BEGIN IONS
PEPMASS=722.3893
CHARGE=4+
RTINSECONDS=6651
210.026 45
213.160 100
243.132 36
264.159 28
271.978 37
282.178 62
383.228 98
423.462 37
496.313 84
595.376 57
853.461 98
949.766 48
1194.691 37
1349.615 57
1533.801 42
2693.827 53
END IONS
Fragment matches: 213.160 -> b2, 243.132 -> LE internal, 282.178 -> y2, 383.228 -> y3, 496.313 -> y4, 595.376 -> y5, 853.461 -> y7
Best hit: VLETPQEIHTVSSEAVSLLEEVITPR(+10) (prob. 0.60)
Neutral mass: 2885.528 Da

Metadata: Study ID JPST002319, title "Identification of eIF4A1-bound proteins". The sample comes from Homo sapiens. Conditions of this sample: strain: HEK293; material: cells; extract: streptavidin pulldown; silac mix: light naive cells vs heavy SBP-tagged eIF4A1-expressing cells. Protease: trypsin. Source instrument: Q Exactive.